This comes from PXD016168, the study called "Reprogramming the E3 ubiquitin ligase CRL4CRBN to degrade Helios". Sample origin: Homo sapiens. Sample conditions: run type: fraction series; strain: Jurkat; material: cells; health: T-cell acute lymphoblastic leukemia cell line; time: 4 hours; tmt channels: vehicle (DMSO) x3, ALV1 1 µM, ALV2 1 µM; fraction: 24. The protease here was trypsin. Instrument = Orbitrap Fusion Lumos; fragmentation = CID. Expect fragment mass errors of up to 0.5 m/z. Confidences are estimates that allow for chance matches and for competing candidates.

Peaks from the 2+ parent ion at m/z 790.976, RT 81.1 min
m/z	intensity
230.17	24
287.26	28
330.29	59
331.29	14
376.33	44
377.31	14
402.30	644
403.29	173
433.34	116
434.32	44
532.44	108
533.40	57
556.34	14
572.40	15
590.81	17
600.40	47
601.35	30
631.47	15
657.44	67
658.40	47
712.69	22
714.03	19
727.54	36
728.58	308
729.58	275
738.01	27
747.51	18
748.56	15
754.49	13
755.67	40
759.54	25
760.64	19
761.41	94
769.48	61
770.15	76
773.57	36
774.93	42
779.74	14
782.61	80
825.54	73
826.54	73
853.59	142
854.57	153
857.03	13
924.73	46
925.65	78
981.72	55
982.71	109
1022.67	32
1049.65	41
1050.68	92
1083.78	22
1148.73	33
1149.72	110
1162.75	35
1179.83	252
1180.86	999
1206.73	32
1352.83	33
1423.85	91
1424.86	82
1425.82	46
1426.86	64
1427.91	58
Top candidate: [+229.1629]-GDPTGPVPVVGK[+229.1629]
ID confidence: 99%
Modifications: a TMT 6/10/11-plex tag on the N-terminus and a TMT 6/10/11-plex tag on K12 | Calculated mass: 1579.9339 Da | Matched intensity: 41% | Bond coverage: 10 of 11 | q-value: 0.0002 | Source protein: Ras and Rab interactor 3 (RIN3, Q8TB24) | Residues: 11-22 | Residues whose order the peaks leave open: P3-T4
Fragment assignments: 287.26 [b1], 376.33 [y1], 377.31 [y1 isotope], 402.30 [b2], 403.29 [b2 isotope], 433.34 [y2], 434.32 [y2 isotope], 532.44 [y3], 600.40 [b4], 631.47 [y4], 657.44 [b5], 728.58 [y5], 754.49 [b6], 825.54 [a7], 853.59 [b7], 924.73 [y7], 981.72 [y8], 1049.65 [b9], 1148.73 [b10], 1162.75 [y10-NH3], 1179.83 [y10]